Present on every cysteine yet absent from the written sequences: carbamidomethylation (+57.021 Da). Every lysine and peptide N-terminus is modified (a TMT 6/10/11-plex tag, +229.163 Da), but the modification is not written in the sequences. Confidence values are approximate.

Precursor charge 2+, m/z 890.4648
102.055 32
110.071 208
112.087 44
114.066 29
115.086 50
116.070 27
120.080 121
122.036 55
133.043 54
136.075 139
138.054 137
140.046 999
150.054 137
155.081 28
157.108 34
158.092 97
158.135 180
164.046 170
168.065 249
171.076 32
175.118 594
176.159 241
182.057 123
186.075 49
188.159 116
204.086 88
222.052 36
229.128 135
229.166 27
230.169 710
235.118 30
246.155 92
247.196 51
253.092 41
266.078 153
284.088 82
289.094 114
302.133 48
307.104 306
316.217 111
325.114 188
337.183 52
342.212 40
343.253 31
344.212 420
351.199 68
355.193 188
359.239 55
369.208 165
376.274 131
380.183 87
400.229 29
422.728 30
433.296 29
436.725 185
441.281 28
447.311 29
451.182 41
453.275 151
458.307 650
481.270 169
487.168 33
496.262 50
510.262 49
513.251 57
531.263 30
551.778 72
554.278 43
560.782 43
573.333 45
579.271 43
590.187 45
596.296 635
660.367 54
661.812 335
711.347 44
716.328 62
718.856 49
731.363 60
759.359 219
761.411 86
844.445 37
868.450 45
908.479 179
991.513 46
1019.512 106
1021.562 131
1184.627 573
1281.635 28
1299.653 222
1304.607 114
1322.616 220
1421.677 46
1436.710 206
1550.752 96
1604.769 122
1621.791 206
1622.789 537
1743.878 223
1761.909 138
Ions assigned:
110.071 H immonium
112.087 R-NH3 immonium
120.080 F immonium
136.075 Y immonium
157.108 y1-H2O
158.092 y1-NH3
175.118 y1
229.128 y2-NH3
230.169 cleaved tag
246.155 y2
253.092 int HD
302.133 int SDV
316.217 a1
342.212 y3-NH3
344.212 b1
359.239 y3
441.281 y4-NH3
451.182 int FTSD
453.275 a2
458.307 y4
481.270 b2
510.262 b6++
551.778 b7-H2O++
560.782 b7++
573.333 y5
579.271 b3-NH3
596.296 b3
660.367 y6
661.812 b9++
711.347 b10++
718.856 y12++
731.363 a4
759.359 b4
761.411 y7
908.479 y8
991.513 a6
1019.512 b6
1021.562 y9
1184.627 y10
1281.635 y11-H2O
1299.653 y11
1304.607 b9-H2O
1322.616 b9
1421.677 b10
1436.710 y12
Proposed peptide: NHDYLFTSDVIAR [0.99]
Monoisotopic mass: 1778.9154 Da | Error: -0.2 ppm | Share of listed intensity explained: 54% | Cleavages seen: 12 of 12 | Stretches of unproven order: none

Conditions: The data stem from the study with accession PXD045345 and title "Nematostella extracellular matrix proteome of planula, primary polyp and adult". The sample was taken from Nematostella vectensis. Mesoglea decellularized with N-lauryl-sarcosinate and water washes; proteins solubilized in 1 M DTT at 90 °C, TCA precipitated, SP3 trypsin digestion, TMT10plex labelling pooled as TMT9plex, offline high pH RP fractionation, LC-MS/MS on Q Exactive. Recorded for this sample: material: decellularized mesoglea (extracellular matrix). Protease used: trypsin. Measurements were performed with Q Exactive as the instrument.